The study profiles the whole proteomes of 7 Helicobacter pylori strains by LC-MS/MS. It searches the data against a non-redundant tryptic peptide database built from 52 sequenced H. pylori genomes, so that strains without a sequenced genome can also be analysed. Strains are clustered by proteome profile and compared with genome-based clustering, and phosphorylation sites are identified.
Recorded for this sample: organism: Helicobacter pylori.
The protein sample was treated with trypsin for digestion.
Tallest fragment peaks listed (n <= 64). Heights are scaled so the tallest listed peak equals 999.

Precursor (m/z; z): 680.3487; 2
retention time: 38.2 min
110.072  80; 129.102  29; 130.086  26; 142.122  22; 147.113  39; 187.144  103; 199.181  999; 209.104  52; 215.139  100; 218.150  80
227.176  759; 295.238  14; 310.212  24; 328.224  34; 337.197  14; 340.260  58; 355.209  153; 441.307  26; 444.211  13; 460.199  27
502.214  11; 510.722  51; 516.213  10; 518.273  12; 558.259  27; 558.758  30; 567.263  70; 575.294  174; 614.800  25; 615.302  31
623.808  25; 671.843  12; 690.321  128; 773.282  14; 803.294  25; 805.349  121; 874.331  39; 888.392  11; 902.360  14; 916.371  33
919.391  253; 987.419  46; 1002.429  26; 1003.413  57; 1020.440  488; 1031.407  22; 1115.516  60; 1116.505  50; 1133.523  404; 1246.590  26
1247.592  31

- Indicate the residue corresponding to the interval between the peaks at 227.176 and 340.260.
  A difference of 113.084 is observed; it matches leucine or isoleucine (L/I), residue mass 113.084.

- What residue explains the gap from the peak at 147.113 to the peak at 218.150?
  The peaks are 71.037 apart, matching alanine (A) with residue mass 71.037.

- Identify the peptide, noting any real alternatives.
  ILLTNDDGYHAK
Estimated confidence: confident
Other possibilities: nothing close

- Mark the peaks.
  110.072: H immonium
129.102: y1-H2O
130.086: y1-NH3
147.113: y1
187.144: int(LT-CO)
199.181: a2
209.104: int(HA)
215.139: int(LT)
218.150: y2
227.176: b2
310.212: int(LLT-H2O)
328.224: int(LLT)
337.197: y3-H2O
340.260: b3
355.209: y3
441.307: b4
444.211: int(LTND)
460.199: y8++
502.214: y9-NH3++
510.722: y9++
518.273: y4
567.263: y10++
575.294: y5
614.800: y11-H2O++
615.302: y11-H2O++ isotope
623.808: y11++
671.843: precursor-NH3++
690.321: y6
805.349: y7
902.360: y8-NH3
919.391: y8
1002.429: y9-H2O
1003.413: y9-NH3
1020.440: y9
1115.516: y10-H2O
1116.505: y10-NH3
1133.523: y10

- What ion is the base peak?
  The annotation at m/z 199.181 is a2, which stands for the first 2 residues (IL), charge 1+, minus CO.

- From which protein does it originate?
  5'-nucleotidase SurE (surE, O25584, Helicobacter pylori), residues 4 to 15.

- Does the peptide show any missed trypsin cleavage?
  Count: 0.